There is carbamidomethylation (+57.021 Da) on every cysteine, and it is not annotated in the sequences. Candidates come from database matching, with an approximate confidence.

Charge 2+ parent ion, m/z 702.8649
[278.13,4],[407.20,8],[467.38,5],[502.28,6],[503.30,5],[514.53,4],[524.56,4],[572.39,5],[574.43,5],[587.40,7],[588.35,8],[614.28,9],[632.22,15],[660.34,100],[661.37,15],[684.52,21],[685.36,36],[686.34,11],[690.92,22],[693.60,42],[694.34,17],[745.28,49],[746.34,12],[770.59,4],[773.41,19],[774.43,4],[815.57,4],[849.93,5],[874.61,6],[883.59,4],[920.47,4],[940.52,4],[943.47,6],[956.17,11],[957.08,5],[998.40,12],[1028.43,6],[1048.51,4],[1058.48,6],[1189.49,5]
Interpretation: SQMDGLIPGVEPR[+6.0201] - 0.99
PTMs: a heavy SILAC label on R13; Theoretical neutral mass: 1403.7174 Da; Mass error: -1.6 ppm; Bond coverage: 7 of 12; Source protein: Nucleolar protein 58 (NOP58, Q9Y2X3); Protein's organism: Homo sapiens; Neutral mass: 1403.715 Da; Residues the ladder does not order: S1-Q2, G5-L6, P8-V10, P12-R13
Peak assignments: 278.13 is y2, 407.20 is y3, 614.28 is b6-H2O, 632.22 is b6, 660.34 is y6, 661.37 is y6 13C, 693.60 is p-H2O(2+), 745.28 is b7, 746.34 is b7 13C, 773.41 is y7, 774.43 is y7 13C, 943.47 is y9, 998.40 is b10, 1058.48 is y10, 1189.49 is y11

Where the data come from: Taxonomy: Homo sapiens. Conditions of this sample: strain: 293T; material: cell lysate; extract: streptavidin affinity purification. The digest was prepared with trypsin. The data come from LTQ Orbitrap Velos. Low-resolution MS/MS; allow 0.5 m/z on fragment masses.